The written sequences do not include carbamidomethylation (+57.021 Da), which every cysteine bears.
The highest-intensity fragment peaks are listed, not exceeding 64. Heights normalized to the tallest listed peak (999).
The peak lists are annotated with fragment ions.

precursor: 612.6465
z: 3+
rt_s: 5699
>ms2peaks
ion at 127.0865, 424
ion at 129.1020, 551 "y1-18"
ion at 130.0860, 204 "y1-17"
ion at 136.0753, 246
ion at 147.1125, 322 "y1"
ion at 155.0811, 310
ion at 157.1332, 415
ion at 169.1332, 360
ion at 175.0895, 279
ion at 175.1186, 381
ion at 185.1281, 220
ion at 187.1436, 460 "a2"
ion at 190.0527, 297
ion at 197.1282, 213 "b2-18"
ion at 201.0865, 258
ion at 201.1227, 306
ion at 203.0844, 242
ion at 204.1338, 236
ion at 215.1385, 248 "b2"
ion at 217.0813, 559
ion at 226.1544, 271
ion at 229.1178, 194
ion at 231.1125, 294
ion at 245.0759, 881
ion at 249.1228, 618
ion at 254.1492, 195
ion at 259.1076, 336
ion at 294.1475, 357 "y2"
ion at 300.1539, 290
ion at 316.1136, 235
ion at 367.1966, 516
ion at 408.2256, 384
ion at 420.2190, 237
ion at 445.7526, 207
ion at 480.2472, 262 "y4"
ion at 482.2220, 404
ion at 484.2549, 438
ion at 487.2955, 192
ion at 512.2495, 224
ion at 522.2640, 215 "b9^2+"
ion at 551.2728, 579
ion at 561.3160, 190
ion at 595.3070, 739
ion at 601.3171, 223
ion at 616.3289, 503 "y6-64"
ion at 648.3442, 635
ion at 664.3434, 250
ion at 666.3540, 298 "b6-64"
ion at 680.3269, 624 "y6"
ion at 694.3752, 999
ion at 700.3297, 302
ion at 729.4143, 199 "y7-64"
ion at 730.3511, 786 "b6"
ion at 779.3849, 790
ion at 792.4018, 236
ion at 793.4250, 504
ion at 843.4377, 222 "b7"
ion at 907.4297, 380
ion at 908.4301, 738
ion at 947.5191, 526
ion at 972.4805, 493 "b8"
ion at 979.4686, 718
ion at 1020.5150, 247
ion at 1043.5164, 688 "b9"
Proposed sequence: TIRPM[Oxidation]DIEAIEASVM[Oxidation]K
Match confidence: confident
Other possibilities: nothing close
Modifications: oxidation on M5 and oxidation on M15 | Chemical formula: C77H134N20O27S2 | Calculated monoisotopic mass: 1834.9169 Da | Measured neutral mass: 1834.918 Da
Looks chimeric with: EFGPVVIDYGK, charge 2, m/z 612.32; its peaks: y2 204.1338; y3 367.1966; y4 482.2220; y5 595.3070; y6 694.3752; y9 947.5191

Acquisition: Taxon: Mus musculus. Recorded for this sample: material: whole brain; genotype: microglia-specific Grb2 knockout (Cx3cr1-Cre Grb2 fl/fl); health: hydrocephalus. For digestion, trypsin was used. Acquisition: HCD on Q Exactive Plus.